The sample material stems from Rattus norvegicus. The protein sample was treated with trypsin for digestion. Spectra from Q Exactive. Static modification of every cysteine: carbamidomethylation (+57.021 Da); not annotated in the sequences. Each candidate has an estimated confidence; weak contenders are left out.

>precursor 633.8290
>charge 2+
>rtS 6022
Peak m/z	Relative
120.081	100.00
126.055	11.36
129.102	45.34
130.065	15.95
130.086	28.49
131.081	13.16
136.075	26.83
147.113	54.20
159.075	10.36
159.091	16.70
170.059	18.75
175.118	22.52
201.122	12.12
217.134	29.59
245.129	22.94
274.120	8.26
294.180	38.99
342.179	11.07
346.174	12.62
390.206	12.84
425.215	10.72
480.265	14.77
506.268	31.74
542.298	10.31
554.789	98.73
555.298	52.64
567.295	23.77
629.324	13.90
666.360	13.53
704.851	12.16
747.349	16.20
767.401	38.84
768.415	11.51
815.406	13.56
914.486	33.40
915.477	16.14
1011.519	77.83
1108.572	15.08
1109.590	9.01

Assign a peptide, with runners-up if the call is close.
GTPPFTVSWFK (99%)

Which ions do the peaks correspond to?
120.081	imm(F)
554.789	y(9)++
1011.519	y(8)
147.113	y(1)
129.102	y(1)-H2O
294.180	y(2)
767.401	y(6)
914.486	y(7)
506.268	y(8)++
217.134	internal PF-CO
130.086	y(1)-NH3
567.295	y(4)
245.129	internal PF
159.091	imm(W)
1108.572	y(9)
480.265	y(3)
629.324	internal PPFTVS
666.360	y(5)
131.081	a(2)
346.174	internal PFT
201.122	internal TV
342.179	internal PPF
159.075	b(2)
542.298	internal PPFTV
274.120	internal SW

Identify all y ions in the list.
y1, y2, y3, y4, y5, y6, y7, y8 and y9.

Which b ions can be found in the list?
b2.

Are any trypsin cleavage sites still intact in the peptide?
The peptide contains none.

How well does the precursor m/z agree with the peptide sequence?
Expected m/z 633.8295; deviation -0.8 ppm.